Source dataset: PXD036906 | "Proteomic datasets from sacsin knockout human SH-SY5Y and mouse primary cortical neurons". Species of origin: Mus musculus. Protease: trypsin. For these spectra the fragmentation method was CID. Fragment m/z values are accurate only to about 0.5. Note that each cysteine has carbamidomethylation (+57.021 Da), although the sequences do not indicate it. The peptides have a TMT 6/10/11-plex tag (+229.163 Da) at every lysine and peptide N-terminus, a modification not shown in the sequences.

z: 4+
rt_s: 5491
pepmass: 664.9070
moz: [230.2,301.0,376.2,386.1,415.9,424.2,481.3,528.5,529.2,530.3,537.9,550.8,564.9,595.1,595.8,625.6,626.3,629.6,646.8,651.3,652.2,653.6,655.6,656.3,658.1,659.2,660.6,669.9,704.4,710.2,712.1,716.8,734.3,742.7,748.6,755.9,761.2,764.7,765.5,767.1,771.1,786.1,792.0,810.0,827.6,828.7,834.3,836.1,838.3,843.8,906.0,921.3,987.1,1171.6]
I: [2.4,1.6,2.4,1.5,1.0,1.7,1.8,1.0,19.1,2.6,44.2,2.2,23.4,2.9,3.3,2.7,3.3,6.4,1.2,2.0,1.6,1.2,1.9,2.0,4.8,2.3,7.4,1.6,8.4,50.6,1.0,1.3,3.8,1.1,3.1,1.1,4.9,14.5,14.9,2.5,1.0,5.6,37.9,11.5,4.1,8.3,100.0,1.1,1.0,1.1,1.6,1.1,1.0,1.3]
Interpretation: ALDEIKPLEDLNNKK, confident
PTMs: only the fixed ones; Molecular formula: C108[13C]16H210N24[15N]4O34; Monoisotopic mass: 2655.5982 Da; Error: +0.2 ppm; Explained intensity: 50%; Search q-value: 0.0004; From protein: Sodium channel protein type 2 subunit alpha (Scn2a, B1AWN6); Species: Mus musculus; Stretches of unproven order: A1-L2, E4-I5, P7-E9, L11-K14
Annotation:
ion	m/z
y1	376.2
y5^2+	537.9
y9^2+	764.7
y10^3+	629.6
y12^3+	710.2
y13^3+	748.6
b3	529.2
b6^2+	564.9
b9^2+	734.3
b10^2+	792.0
y12-H2O^3+	704.4
b3 iso1	530.3